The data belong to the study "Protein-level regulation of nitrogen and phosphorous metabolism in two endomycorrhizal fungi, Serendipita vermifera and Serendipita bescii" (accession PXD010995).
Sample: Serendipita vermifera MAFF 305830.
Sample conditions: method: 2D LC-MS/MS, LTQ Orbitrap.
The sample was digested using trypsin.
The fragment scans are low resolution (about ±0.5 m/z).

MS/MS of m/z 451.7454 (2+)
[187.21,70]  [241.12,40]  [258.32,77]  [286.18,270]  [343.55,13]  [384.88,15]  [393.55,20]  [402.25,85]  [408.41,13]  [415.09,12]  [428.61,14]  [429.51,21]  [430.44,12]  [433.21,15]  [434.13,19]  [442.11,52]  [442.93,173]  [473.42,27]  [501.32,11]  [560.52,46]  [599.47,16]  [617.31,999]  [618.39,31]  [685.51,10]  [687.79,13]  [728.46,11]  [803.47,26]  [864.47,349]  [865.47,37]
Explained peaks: 258.32 (a2), 286.18 (b2), 402.25 (y3), 442.93 (p-H2O^2), 473.42 (y4), 501.32 (b5), 560.52 (y5), 617.31 (y6), 618.39 (y6+i), 728.46 (b7), 803.47 (y7)
ID: VWGSANIR [0.55]; or VWGSANLR [0.40]
Neutral mass: 901.476 Da